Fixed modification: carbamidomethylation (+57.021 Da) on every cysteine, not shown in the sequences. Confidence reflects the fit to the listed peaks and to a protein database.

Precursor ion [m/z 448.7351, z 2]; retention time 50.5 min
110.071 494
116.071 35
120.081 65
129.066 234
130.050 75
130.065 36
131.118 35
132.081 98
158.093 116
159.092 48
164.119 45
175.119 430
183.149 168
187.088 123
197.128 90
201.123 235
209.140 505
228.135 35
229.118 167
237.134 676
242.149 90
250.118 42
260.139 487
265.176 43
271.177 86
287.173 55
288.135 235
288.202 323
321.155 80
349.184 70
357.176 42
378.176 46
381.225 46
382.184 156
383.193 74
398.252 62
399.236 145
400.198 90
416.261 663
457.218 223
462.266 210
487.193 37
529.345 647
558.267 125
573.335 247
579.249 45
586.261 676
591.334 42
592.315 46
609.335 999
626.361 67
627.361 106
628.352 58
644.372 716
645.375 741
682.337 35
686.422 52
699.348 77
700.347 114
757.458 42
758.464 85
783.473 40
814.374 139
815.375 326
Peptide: TWFLSSR (probable, 90%)
Modifications: none; Chemical formula: C42H61N11O11; Calculated monoisotopic mass: 895.4552 Da; Mass error: +0.5 ppm; Neutral mass: 895.456 Da; Order taken from the database: T1-W2
Ions assigned: 120.08 imm F, 158.09 y1-NH3, 159.09 imm W, 175.12 y1, 260.14 a2, 288.14 b2, 349.18 y3, 462.27 y4, 592.32 y5-NH3, 609.34 y5
Another precursor seems to contribute: HVYGELDLQIR, 3+, precursor 448.24. Ions: 237.13 b2, 288.20 y2, 400.20 b3, 416.26 y3, 457.22 b4, 529.35 y4, 586.26 b5, 644.37 y5, 699.35 b6, 757.46 y6, 814.37 b7

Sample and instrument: Origin (species): Rattus norvegicus. The study profiles the proteins in two decellularized rat-derived scaffolds to judge their capacity to induce vascular regeneration as vascular grafts. It compares a decellularized polycaprolactone fiber skeleton reinforced biotube with decellularized thoracic artery using label-free proteomics. Sample conditions: material: decellularized polycaprolactone fiber reinforced biotube. The digestion used trypsin. MS/MS on Orbitrap Fusion, fragmentation by HCD.